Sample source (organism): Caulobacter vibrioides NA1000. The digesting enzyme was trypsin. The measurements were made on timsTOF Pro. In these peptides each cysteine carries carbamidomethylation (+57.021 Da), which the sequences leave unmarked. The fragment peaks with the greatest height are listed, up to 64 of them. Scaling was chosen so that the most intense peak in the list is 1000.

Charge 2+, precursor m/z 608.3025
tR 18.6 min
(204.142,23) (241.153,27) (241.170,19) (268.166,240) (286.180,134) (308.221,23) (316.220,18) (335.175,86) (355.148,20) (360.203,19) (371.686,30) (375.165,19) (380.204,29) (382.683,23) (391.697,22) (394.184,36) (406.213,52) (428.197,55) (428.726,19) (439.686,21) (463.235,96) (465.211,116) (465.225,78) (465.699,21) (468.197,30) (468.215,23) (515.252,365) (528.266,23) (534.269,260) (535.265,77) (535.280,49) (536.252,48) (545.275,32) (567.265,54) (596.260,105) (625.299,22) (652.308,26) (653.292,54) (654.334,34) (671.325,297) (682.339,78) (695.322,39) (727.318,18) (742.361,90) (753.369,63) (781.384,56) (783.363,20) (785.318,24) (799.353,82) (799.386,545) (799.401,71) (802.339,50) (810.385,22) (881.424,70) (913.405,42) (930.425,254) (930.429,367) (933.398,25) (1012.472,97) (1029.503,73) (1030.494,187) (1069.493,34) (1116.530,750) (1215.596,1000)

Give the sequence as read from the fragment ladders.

The 2+ precursor at m/z 608.3025 corresponds to a neutral mass of 1214.590 Da.

Stepping through the y ions from the C-terminus, beginning from water plus a proton (19.018):
y? 335.175: +316.157 = a gap that this step does not resolve
y? 406.213: +71.038 = A
y? 463.235: +57.022 = G
y? 534.269: +71.034 = A
y? 671.325: +137.056 = H
y? 742.361: +71.036 = A
y? 799.386: +57.025 = G
y? 930.429: +131.043 = M
y? 1029.503: +99.074 = V
y? 1116.530: +87.027 = S
Last y ion to whole peptide (MH+): 99.07 = V

b series, N-terminal end first, starting from the mass of a proton (1.007):
b? 286.180: +285.173 = a gap that this step does not resolve
b? 545.275: +259.095 = a gap that fits C(+57.02) + V, or M + Q (order open)
b? 682.339: +137.064 = H
b? 753.369: +71.030 = A
b? 810.385: +57.016 = G
b? 881.424: +71.039 = A
b? 1012.472: +131.048 = M
b? 1069.493: +57.021 = G
Gap from the last b ion to MH+ - H2O: 128.09 = K

Assigned peptide VSVMGAHAGAMGK, theoretical mass 1214.590 Da.

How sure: very high
Identified fragments:
p: 1215.596
y12: 1116.530
y9: 799.386
y10: 930.429
y11^2: 515.252
y7: 671.325
y6: 534.269
b3-H2O: 268.166
b3: 286.180
b11: 1012.472
y5: 463.235
y8: 742.361
y3: 335.175
b7: 682.339
y11: 1029.503
b10: 881.424
b8: 753.369
y4: 406.213
y10-NH3: 913.405
b12: 1069.493
b6: 545.275
y8^2: 371.686
b9: 810.385